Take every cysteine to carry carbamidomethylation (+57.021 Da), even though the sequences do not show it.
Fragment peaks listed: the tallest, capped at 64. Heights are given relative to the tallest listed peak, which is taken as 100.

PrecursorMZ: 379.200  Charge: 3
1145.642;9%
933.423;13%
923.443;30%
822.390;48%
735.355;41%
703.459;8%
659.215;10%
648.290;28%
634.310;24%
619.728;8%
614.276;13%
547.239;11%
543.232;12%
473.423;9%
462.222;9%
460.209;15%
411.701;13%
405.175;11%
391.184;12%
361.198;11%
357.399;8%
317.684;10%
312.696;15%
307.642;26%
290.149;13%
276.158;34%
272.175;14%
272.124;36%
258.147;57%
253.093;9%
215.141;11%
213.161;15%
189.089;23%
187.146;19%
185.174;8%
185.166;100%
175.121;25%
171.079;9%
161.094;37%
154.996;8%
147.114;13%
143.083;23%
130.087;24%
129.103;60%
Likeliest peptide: VITSTDKDEK
Match confidence: confident
Alternative assignments: none found
Share of listed intensity explained: 64%
Bond coverage: 7 of 9
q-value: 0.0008
Source protein: RE1-silencing transcription factor-like isoform X4 (LOC113493546, A0A7E5VGK3)
Neutral mass: 1134.578 Da
Residues whose order the peaks leave open: V1-I2, D6-K7
Marked peaks: 129.103 [y1-H2O], 130.087 [y1-NH3], 147.114 [y1], 161.094 [int. TS-CO], 171.079 [int. TS-H2O], 185.166 [a2], 187.146 [int. IT-CO], 189.089 [int. TS], 213.161 [b2], 215.141 [int. IT], 258.147 [y2-H2O], 276.158 [y2], 391.184 [y3], 411.701 [y7++], 460.209 [int. TDKD], 462.222 [y8++], 634.310 [y5], 735.355 [y6], 822.390 [y7], 923.443 [y8]

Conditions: Biological source: Trichoplusia ni. Protease used: trypsin. Fragment spectra were generated by HCD and measured on Orbitrap Exploris 480.